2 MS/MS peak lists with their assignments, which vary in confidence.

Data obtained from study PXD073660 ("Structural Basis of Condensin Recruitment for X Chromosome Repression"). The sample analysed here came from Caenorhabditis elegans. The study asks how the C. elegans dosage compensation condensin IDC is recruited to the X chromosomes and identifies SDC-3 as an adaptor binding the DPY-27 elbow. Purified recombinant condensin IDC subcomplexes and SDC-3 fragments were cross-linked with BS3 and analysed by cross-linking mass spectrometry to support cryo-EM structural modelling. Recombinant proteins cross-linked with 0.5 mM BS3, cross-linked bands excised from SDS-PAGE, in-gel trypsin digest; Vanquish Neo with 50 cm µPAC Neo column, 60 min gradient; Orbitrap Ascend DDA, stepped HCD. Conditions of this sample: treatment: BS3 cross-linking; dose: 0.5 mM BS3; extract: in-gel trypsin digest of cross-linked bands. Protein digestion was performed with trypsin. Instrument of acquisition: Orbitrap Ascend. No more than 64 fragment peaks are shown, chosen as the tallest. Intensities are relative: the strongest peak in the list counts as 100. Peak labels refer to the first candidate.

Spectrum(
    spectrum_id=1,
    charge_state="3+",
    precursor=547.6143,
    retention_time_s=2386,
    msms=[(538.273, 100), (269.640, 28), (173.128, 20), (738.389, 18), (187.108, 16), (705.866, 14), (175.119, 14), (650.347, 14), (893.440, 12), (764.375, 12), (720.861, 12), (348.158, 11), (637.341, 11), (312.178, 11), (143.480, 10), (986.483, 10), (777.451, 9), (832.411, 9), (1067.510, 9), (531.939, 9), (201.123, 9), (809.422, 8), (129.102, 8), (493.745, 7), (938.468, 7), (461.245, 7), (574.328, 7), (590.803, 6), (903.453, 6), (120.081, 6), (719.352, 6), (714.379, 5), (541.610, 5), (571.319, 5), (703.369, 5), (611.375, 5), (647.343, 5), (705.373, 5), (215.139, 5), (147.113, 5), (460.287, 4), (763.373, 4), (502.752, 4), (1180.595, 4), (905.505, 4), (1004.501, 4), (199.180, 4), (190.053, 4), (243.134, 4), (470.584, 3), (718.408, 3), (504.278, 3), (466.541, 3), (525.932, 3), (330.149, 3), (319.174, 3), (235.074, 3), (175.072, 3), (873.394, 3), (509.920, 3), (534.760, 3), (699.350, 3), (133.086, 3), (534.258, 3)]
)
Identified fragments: [(175.119, "y1 +R"), (312.178, "y2 +H"), (538.273, "y4 +PE"), (269.640, "y4++"), (637.341, "y5 +V"), (319.174, "y5++"), (738.389, "y6 +T"), (809.422, "y7 +A"), (938.468, "y8 +E"), (1067.510, "y9 +E"), (534.258, "y9++"), (1180.595, "y10 +I"), (590.803, "y10++"), (647.343, "y11++ +I"), (720.861, "y12++ +M[Oxidation]"), (764.375, "y13++ +S"), (509.920, "y13+++"), (201.123, "b2 +LS"), (348.158, "b3 +M[Oxidation]"), (461.245, "b4 +I"), (574.328, "b5 +I"), (703.369, "b6 +E"), (832.411, "b7 +E"), (903.453, "b8 +A"), (1004.501, "b9 +T"), (330.149, "b3-H2O"), (986.483, "b9-H2O"), (173.128, "a2"), (541.610, "precursor-H2O+++"), (215.139, "int IE-CO"), (235.074, "int SM[Oxidation]"), (243.134, "int IE"), (534.760, "y9++ isotope")]
Suggested sequence: LSM[Oxidation]IIEEATVPEHR, probability 0.75 / other, probability 0.25

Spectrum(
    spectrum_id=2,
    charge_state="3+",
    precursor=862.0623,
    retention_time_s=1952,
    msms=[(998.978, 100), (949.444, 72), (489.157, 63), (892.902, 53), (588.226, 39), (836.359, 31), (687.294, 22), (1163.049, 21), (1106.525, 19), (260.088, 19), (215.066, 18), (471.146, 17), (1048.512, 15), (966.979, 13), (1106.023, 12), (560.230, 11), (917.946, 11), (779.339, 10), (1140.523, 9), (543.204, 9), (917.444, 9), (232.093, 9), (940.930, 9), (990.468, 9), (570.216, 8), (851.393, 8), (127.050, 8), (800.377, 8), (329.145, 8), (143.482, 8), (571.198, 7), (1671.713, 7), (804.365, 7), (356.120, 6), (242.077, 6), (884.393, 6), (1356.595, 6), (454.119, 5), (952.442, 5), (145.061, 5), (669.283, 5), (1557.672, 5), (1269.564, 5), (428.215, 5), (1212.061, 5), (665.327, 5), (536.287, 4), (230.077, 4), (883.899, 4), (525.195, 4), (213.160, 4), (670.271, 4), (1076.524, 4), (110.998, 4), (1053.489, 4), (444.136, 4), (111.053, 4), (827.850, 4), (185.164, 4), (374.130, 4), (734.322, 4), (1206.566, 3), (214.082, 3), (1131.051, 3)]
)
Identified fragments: [(536.287, "y4"), (665.327, "y5 +E"), (851.393, "y7 +GE"), (952.442, "y8 +T"), (1053.489, "y9 +T"), (1140.523, "y10 +S"), (1269.564, "y11 +E"), (1356.595, "y12 +S"), (1557.672, "y14 +SN"), (779.339, "y14++"), (1671.713, "y15 +N"), (836.359, "y15++"), (892.902, "y16++ +L"), (949.444, "y17++ +I"), (998.978, "y18++ +V"), (1048.512, "y19++ +V"), (1106.023, "y20++ +D"), (1163.049, "y21++ +N"), (1206.566, "y22++ +S"), (260.088, "b2 +D[Carbamidomethyl]S"), (374.130, "b3 +N"), (489.157, "b4 +D"), (588.226, "b5 +V"), (687.294, "b6 +V"), (800.377, "b7 +I"), (1076.524, "y10-CH4SO"), (804.365, "y15-CH4SO++"), (827.850, "y15-NH3++"), (883.899, "y16-H2O++"), (884.393, "y16-NH3++"), (917.444, "y17-CH4SO++"), (940.930, "y17-NH3++"), (966.979, "y18-CH4SO++"), (990.468, "y18-NH3++"), (1131.051, "y21-CH4SO++"), (242.077, "b2-H2O"), (356.120, "b3-H2O"), (471.146, "b4-H2O"), (570.216, "b5-H2O"), (571.198, "b5-NH3"), (669.283, "b6-H2O"), (670.271, "b6-NH3"), (145.061, "a1"), (232.093, "a2"), (560.230, "a5"), (185.164, "int VI-CO"), (213.160, "int VI"), (230.077, "int ND"), (329.145, "int NDV"), (428.215, "int NDVV"), (917.946, "y17-CH4SO++ isotope"), (1106.525, "y20++ isotope")]
Suggested sequence: D[Carbamidomethyl]SNDVVILNSNSESTTGEENKM[Oxidation]K, probability 0.70 / [Carbamidomethyl]-DSNDVVILNSNSESTTGEENKM[Oxidation]K, probability 0.15 / other, probability 0.15
The site of the modification is ambiguous.